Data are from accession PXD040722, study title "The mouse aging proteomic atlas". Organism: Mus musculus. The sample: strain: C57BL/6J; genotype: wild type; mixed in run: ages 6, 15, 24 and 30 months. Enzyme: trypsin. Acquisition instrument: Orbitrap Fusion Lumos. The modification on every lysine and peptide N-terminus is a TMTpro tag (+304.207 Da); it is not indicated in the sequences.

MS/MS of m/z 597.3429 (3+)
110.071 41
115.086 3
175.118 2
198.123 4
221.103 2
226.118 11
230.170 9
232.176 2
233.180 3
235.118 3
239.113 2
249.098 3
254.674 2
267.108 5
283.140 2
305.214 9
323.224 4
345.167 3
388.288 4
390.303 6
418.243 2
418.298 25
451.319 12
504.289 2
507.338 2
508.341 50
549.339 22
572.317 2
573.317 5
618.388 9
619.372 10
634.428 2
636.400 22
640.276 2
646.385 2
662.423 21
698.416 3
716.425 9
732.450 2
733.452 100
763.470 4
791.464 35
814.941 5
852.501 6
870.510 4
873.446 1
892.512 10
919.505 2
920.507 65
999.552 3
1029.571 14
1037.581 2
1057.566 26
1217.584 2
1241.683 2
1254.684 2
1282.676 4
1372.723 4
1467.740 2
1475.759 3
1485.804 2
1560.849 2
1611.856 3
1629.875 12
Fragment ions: y1 +K 451.319; y2 +G 508.341; y2(2+) 254.674; y3 +Q 636.400; y4 +P 733.452; y5 +H 870.510; y6 +E 999.552; y8 +LE 1241.683; y9 +M 1372.723; b1 +I 418.298; b2 +M 549.339; b3 +L 662.423; b4 +E 791.464; b5 +E 920.507; b6 +H 1057.566; b8 +PQ 1282.676; y3-18 618.388; y3-17 619.372; y4-17 716.425; a1 390.303; a3 634.428; a4 763.470; a5 892.512; a6 1029.571; a8 1254.684; int PQ-28 198.123; int PQ 226.118; int HP 235.118; int EH-28 239.113; int EH-18 249.098; int EH 267.108; int PQG 283.140; Imm-H 110.071; intact tag 305.214
Candidates, best first:
  IMLEEHPQGK	99%
Molecular formula: C67[13C]14H134N16[15N]4O22S
Precursor error: +0.9 ppm
Matched intensity: 85%
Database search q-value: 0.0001